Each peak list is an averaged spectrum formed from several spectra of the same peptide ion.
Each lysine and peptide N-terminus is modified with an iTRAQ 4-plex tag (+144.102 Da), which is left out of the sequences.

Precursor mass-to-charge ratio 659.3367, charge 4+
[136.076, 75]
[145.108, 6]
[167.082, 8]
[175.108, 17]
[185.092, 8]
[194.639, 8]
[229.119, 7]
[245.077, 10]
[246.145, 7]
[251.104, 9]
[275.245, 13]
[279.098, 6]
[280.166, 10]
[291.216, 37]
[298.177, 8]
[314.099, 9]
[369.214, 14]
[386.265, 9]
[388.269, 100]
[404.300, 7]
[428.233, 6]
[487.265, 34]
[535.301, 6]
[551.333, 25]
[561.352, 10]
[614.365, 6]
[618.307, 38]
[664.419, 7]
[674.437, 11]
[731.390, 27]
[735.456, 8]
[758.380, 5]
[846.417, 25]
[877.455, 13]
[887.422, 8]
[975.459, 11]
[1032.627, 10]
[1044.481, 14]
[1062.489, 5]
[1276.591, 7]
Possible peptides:
1) LNDMIDESVDYYPSLALYPK 99%
Modifications: only the fixed ones; Molecular formula: C115[13C]6H184N24[15N]2O37S; Monoisotopic mass: 2633.3178 Da; Bond coverage: 13 of 19; Residues the ladder does not order: L1-D3, V9-D10, P13-L15
Ions assigned: 291.216: y1; 388.269: y2; 194.639: y2^2; 551.333: y3; 664.419: y4; 735.456: y5; 1032.627: y8; 487.265: b3; 618.307: b4; 731.390: b5; 846.417: b6; 975.459: b7; 1062.489: b8; 1276.591: b10; 1044.481: b8-H2O; 167.082: int(PS-H2O); 185.092: int(PS); 229.119: int(ID); 245.077: int(DE); 251.104: int(DY-CO); 279.098: int(DY); 280.166: int(PSL-H2O); 298.177: int(PSL); 369.214: int(PSLA); 136.076: Y immonium; 145.108: intact tag

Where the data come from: Source organism: Plasmodium falciparum. Fragmentation = HCD.